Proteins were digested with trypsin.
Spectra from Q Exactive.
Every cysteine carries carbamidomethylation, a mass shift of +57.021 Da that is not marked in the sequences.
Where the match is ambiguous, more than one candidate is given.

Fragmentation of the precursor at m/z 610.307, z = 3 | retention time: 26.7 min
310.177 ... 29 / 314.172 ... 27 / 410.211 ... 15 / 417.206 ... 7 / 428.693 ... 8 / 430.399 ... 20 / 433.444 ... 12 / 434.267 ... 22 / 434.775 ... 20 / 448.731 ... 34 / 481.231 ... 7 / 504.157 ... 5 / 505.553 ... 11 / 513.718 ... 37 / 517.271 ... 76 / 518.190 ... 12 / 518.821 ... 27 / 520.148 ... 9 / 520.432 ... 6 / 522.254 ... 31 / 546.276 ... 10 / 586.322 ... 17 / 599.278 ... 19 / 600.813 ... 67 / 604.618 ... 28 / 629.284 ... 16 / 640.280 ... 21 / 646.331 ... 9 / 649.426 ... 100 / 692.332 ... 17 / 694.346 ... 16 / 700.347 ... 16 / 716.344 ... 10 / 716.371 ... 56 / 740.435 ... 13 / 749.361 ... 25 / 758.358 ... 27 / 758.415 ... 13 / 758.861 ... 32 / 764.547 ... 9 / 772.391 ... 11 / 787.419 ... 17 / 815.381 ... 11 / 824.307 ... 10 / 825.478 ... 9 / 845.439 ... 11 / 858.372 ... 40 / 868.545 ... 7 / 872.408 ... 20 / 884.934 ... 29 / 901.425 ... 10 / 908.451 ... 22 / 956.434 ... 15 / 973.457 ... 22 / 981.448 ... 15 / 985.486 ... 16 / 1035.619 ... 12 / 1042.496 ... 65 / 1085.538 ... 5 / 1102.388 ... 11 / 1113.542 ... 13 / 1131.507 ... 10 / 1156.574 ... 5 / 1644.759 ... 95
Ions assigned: {"517.271": "y5", "716.371": "y7 +AQ", "787.419": "y8 +A", "600.813": "y12(2+)", "758.358": "y14(2+) +EW", "1644.759": "y15 +E", "314.172": "b3 +ALE", "629.284": "b5 +EW", "1042.496": "b9", "1113.542": "b10 +A", "692.332": "b13(2+) +AQA", "749.361": "y14-H2O(2+)", "1085.538": "a10", "604.618": "precursor-NH3(3+)", "758.861": "y14(2+)+i"}
Candidate: ALEEWRGEAAAQAEAAR (confidence 90%)
Mods: none | Chemical formula: C77H121N25O27 | Calculated monoisotopic mass: 1827.8864 Da | Share of listed intensity explained: 40% | Bonds covered: 7 of 16 | Protein: Uncharacterized protein (CHLRE_18g749797v5, A0A2K3CNK3)